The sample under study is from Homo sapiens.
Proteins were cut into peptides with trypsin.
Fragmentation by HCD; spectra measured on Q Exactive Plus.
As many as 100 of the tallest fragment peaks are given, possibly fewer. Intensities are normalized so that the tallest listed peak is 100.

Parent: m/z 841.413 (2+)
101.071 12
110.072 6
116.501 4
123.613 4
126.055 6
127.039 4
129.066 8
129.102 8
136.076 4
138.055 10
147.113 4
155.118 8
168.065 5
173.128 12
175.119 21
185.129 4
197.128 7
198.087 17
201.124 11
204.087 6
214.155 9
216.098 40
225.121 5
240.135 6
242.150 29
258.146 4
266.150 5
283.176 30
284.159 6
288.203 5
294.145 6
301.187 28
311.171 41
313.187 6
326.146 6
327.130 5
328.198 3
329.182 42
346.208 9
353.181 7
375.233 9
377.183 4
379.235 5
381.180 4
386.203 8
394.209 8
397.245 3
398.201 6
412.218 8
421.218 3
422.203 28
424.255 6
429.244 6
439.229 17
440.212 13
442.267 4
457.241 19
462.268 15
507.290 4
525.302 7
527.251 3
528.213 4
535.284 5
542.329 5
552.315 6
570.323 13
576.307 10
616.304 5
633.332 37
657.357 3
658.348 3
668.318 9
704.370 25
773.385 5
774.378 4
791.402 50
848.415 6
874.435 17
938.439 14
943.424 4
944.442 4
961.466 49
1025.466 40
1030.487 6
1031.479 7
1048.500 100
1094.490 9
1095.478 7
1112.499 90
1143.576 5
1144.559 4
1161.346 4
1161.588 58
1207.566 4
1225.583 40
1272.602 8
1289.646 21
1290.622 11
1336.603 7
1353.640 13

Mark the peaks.
175.119 [y1 +R]; 288.203 [y2 +L]; 375.233 [y3 +S]; 462.268 [y4 +S]; 576.307 [y5 +N]; 633.332 [y6 +G]; 704.370 [y7 +A]; 791.402 [y8 +S]; 938.439 [y9 +M(ox)]; 1025.466 [y10 +S]; 1112.499 [y11 +S]; 1225.583 [y12 +L]; 1353.640 [y13 +Q]; 129.066 [b2 +AG]; 216.098 [b3 +S]; 329.182 [b4 +L]; 457.241 [b5 +Q]; 570.323 [b6 +L]; 657.357 [b7 +S]; 616.304 [y6-NH3]; 773.385 [y8-H2O]; 774.378 [y8-NH3]; 874.435 [y9-CH4SO]; 961.466 [y10-CH4SO]; 1048.500 [y11-CH4SO]; 1094.490 [y11-H2O]; 1095.478 [y11-NH3]; 1161.588 [y12-CH4SO]; 1207.566 [y12-H2O]; 1289.646 [y13-CH4SO]; 1336.603 [y13-NH3]; 668.318 [y13-H2O^2+]; 198.087 [b3-H2O]; 311.171 [b4-H2O]; 439.229 [b5-H2O]; 440.212 [b5-NH3]; 552.315 [b6-H2O]; 1031.479 [b11-H2O]; 101.071 [a2]; 301.187 [a4]; 429.244 [a5]; 542.329 [a6]; 173.128 [int(SL-CO)]; 201.124 [int(SL)]; 214.155 [int(LQ-CO)]; 240.135 [int(GSL-H2O)]; 242.150 [int(LQ)]; 258.146 [int(GSL)]; 386.203 [int(GSLQ)]; 442.267 [int(SLQL)]

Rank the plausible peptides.
AGSLQLSSM(ox)SAGNSSLR, probability 0.99

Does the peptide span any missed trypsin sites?
Missed cleavages: none.

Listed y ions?
y1, y2, y3, y4, y5, y6, y7, y8, y9, y10, y11, y12 and y13.

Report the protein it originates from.
Cordon-bleu protein-like 1 (COBLL1, Q53SF7), residues 342 to 358.

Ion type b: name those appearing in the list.
b2, b3, b4, b5, b6 and b7.